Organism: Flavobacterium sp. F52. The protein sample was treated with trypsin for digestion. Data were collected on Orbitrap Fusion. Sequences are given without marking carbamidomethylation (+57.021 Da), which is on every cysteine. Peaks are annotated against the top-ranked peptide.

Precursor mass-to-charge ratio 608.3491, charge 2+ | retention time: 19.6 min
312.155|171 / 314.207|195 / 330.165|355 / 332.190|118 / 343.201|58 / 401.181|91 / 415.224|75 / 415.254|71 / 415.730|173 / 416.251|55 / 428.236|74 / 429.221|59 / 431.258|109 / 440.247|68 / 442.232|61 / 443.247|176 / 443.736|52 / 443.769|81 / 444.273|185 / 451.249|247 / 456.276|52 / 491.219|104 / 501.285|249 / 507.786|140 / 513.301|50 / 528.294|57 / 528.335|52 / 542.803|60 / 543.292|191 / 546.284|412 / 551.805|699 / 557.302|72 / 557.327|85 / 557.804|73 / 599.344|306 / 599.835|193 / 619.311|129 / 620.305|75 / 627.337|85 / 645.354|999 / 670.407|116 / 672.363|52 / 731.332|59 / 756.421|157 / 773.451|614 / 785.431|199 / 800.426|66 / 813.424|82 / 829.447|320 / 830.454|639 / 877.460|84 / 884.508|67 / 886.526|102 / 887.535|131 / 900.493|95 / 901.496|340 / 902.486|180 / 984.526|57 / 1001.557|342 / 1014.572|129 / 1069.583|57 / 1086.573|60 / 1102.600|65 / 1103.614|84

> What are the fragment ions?
y6 645.354, y10++ 551.805, y7 773.451, y5 546.284, b3 330.165, y9 1001.557, parent-H2O++ 599.344, y9++ 501.285, b7 785.431, parent-NH3++ 599.835, y10-NH3++ 543.292, b4 443.247, b3-H2O 312.155, y7-NH3 756.421, y3 332.190, b6 670.407, y4 431.258, y8 886.526, y6-H2O 627.337, y8++ 443.769, a4 415.254, b8 884.508, y10 1102.600, y10-H2O++ 542.803, y9-NH3 984.526, b10 1069.583, int DLKV 456.276

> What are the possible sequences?
1. ITDLKVDVNAK (0.99)